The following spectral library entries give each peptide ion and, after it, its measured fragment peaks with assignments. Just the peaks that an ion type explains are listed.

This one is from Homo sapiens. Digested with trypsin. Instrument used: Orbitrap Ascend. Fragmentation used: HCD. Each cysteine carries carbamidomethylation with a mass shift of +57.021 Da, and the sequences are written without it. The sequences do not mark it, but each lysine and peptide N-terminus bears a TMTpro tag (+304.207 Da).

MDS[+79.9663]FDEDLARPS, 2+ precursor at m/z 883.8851
203.102 = 37 y2
436.254 = 25 b1
543.324 = 100 y5
551.282 = 46 b2
620.303 = 24 b3-98
658.351 = 20 y6
787.393 = 52 y7
1049.489 = 14 y9
1118.510 = 24 y10-98
1126.467 = 29 b7-98
Probability: 99%